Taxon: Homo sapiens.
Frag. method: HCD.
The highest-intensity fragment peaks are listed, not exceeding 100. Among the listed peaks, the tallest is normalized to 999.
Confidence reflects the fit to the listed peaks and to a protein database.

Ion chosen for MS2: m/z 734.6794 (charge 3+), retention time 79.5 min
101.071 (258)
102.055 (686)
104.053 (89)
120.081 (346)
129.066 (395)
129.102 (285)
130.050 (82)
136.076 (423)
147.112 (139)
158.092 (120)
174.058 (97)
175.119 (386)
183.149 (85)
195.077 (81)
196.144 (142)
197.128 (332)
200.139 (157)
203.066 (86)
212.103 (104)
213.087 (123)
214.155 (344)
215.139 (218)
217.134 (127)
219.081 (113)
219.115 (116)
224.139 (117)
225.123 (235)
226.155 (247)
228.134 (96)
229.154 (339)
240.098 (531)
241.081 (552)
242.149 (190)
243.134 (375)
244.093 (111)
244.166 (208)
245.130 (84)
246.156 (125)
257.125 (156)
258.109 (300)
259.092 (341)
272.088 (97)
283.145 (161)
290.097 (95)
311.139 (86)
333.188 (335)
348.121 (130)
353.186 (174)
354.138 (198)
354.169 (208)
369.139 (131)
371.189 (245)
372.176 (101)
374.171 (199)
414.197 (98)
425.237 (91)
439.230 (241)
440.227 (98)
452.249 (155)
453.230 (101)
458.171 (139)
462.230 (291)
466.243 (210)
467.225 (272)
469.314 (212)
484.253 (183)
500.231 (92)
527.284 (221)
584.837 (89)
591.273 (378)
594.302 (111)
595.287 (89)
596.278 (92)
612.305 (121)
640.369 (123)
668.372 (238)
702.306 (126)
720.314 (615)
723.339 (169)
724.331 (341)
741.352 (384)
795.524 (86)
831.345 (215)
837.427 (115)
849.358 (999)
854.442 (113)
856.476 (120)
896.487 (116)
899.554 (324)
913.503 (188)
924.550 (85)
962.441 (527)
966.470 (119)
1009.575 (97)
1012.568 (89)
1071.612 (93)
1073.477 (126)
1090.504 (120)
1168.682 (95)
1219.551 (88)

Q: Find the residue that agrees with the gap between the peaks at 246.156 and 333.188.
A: The separation is 87.032, consistent with serine (S) at residue mass 87.032.

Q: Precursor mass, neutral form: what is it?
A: Taking the proton mass 1.00728 off the m/z and then multiplying by 3 gives 2201.016 Da.

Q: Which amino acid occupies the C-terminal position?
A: It is arginine (R).

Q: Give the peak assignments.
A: y(1) +R (175.12) | y(2) +A (246.16) | y(3) +S (333.19) | y(4) +E (462.23) | y(5) +E (591.27) | y(6) +E (720.31) | y(7) +E (849.36) | y(8) +L (962.44) | y(9) +Q (1090.50) | y(10) +E (1219.55) | b(2) +QQ (257.13) | b(4) +NI (484.25) | b(5) +Q (612.31) | b(6) +E (741.35) | b(7) +L (854.44) | y(1)-17 (158.09) | y(6)-18 (702.31) | y(7)-18 (831.35) | y(9)-17 (1073.48) | b(2)-17 (240.10) | b(3)-17 (354.14) | b(4)-18 (466.24) | b(4)-17 (467.23) | b(5)-18 (594.30) | b(5)-17 (595.29) | b(6)-18 (723.34) | b(6)-17 (724.33) | a(1) (101.07) | int. ELE-18 (354.17) | int. IQE (371.19) | int. ELE (372.18) | immonium E (102.06)

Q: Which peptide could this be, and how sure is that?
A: QQNIQELEEQLEEEESAR (confident)

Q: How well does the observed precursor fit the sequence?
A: The theoretical value, m/z 734.6767, yields a relative error of +3.6 ppm.